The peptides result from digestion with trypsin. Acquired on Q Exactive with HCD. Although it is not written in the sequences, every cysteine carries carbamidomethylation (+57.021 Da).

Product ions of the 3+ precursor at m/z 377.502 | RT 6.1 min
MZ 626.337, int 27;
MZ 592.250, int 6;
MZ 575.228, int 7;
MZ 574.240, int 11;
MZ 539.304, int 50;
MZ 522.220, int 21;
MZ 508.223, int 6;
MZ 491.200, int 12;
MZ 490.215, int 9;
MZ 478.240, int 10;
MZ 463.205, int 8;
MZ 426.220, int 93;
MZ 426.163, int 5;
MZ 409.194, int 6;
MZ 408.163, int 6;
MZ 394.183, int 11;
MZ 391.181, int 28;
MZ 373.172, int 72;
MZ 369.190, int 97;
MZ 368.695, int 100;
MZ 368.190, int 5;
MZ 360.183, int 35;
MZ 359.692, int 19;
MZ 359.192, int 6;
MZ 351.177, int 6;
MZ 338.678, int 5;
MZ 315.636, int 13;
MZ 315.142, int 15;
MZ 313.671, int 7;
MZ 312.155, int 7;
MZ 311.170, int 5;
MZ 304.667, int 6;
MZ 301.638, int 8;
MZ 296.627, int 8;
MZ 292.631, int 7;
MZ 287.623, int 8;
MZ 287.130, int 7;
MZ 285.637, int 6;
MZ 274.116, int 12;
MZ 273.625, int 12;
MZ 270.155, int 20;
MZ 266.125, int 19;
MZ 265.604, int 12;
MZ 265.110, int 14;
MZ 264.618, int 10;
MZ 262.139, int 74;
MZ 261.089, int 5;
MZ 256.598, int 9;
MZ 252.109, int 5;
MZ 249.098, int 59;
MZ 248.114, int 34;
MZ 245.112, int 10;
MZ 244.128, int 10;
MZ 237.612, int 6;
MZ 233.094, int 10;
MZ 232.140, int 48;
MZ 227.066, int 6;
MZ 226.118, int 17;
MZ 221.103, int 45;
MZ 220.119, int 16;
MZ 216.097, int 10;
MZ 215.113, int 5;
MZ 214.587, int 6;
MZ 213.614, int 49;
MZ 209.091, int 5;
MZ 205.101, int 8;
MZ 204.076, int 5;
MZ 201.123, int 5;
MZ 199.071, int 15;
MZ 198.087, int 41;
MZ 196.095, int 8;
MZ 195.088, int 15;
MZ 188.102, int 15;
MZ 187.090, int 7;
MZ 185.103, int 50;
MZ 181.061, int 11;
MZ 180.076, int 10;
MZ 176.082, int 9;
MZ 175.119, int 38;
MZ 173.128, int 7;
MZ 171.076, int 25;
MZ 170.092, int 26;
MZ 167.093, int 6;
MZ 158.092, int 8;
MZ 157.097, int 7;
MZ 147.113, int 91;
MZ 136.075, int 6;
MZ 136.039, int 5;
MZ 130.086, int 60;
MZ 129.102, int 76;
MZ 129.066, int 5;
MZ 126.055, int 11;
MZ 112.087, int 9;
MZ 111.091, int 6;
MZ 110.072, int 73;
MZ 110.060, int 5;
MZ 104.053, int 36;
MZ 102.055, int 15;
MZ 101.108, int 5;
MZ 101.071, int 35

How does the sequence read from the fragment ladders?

Converting the precursor at m/z 377.502 (3+) to neutral mass gives 1129.484 Da.

Series: y; read from: C-terminus; start: water plus a proton (19.018):
y1 147.113: +128.095 = K
y2 262.139: +115.026 = D
y3 391.181: +129.042 = E
y4 522.220: +131.039 = M
Mass difference, last y ion to MH+: 608.27 = a gap that this step does not resolve

The b ladder begins at 1.007 (a proton) and is read from the N-terminus:
b2 266.125: +265.118 = tentatively H + Q, order unknown
b3 394.183: +128.058 = Q
b4 508.223: +114.040 = N

Given the precursor mass, the b ion at 508.223 and the y ion at 522.220 break bonds that are 101.06 apart: T

These singly charged ions give only part of the sequence: [265.118 Da]QNTMEDK.

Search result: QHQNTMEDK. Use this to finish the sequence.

The gap of 265.118 is QH, calculated 265.117.
Peptide mass: 1129.482 Da (calculated).

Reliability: 99%
Peak labels:
| m/z | ion |
|---|---|
| 101.071 | a1 |
| 101.108 | imm K |
| 102.055 | imm E |
| 104.053 | imm M |
| 110.072 | imm H |
| 129.102 | y1-H2O |
| 130.086 | y1-NH3 |
| 147.113 | y1 |
| 187.090 | y3-H2O 2+ |
| 196.095 | y3 2+ |
| 244.128 | y2-H2O |
| 245.112 | y2-NH3 |
| 248.114 | b2-H2O |
| 249.098 | b2-NH3 |
| 262.139 | y2 |
| 266.125 | b2 |
| 296.627 | b5-NH3 2+ |
| 373.172 | y3-H2O |
| 391.181 | y3 |
| 394.183 | b3 |
| 490.215 | b4-H2O |
| 491.200 | b4-NH3 |
| 508.223 | b4 |
| 522.220 | y4 |
| 592.250 | b5-NH3 |